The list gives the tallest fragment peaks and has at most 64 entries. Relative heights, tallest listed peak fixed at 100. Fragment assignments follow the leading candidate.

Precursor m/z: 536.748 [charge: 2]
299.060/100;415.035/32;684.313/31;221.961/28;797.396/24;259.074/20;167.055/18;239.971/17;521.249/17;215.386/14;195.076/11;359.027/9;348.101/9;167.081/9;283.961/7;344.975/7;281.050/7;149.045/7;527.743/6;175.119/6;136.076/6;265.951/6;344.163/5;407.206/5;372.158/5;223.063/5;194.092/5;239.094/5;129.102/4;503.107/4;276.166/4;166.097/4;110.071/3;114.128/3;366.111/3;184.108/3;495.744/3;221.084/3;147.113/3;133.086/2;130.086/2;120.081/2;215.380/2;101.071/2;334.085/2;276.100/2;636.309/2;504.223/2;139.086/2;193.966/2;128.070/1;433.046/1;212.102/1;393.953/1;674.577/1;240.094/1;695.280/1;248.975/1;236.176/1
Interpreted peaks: 101.07 is a1; 136.08 is immonium Y; 175.12 is y1; 212.10 is b2-CH4SO; 259.07 is b2-NH3; 276.10 is b2; 276.17 is y2; 372.16 is b3-NH3; 407.21 is y3; 504.22 is y4-NH3; 521.25 is y4; 527.74 is prec-H2O²⁺; 684.31 is y5; 797.40 is y6
Peptide: QM(ox)IYNMTR [secure, 99%]
Molecular formula: C44H73N13O14S2
Theoretical neutral mass: 1071.4841 Da
Explained intensity: 27%
Bond coverage: 6 of 7
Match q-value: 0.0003
From protein: Polyribonucleotide nucleotidyltransferase (pnp, P72659)
Taxon: Synechocystis sp.
Measured neutral mass: 1071.481 Da

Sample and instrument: The sample originates from Synechocystis sp. PCC 6803. The study combined ribosome profiling and deep proteomics to identify nested genes in the cyanobacterium Synechocystis sp. PCC 6803. FLAG-tagged proteins, including nested-gene products and their host-gene products, with sfGFP-FLAG as control, were expressed from a rhamnose-inducible plasmid and subjected to anti-FLAG co-immunoprecipitation in triplicate. Experimental condition: strain: PCC 6803 wild type; material: cells; genotype: wild type carrying rhamnose-inducible FLAG-tagged protein plasmid; medium: CD medium, high-density cultivation; time: 24 h after rhamnose induction; extract: anti-FLAG co-immunoprecipitation eluate. Enzyme used for proteolysis: trypsin. Instrument: Q Exactive HF. Multiply charged fragments may be listed at their singly charged m/z, since the data were charge-deconvoluted.